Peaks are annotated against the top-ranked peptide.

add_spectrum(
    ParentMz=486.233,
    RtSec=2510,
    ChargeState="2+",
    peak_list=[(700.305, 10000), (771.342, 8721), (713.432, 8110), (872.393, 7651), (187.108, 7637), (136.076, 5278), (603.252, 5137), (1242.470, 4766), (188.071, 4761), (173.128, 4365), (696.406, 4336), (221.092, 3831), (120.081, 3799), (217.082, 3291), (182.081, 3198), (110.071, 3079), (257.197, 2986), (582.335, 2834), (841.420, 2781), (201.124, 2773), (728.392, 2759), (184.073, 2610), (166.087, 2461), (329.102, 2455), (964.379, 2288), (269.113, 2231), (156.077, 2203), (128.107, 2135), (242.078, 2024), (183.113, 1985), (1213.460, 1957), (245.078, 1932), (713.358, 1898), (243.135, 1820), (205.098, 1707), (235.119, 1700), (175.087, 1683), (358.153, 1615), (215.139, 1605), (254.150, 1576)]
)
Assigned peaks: y6 700.31 | y7 771.34 | y8 872.39 | y5 603.25 | a2 173.13 | imm(H) 110.07 | b2 201.12 | b2-H2O 183.11 | y1 205.10 | b3-H2O 254.15
Ranking:
* VTAPHSSSW (prob. 99%)
Elemental formula: C43H62N12O14; Calculated mass: 970.4508 Da; Intensity explained: 34%; Bonds covered: 5 of 8; Protein match: Phosphatidylserine lipase ABHD16A (ABHD16A, O95870); Position in protein: 36-44; Organism: Homo sapiens; Order not fixed by the main ion series: H5-S8

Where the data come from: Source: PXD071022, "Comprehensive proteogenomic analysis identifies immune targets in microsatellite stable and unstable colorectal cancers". Material from Homo sapiens was analysed. Recorded for this sample: material: primary tumor tissue (large intestine); clinical group: colorectal adenocarcinoma; extract: HLA class I peptides (W6/32 immunoprecipitation). Enzyme field: none; sample not digested. Measurements were performed with Orbitrap Ascend as the instrument.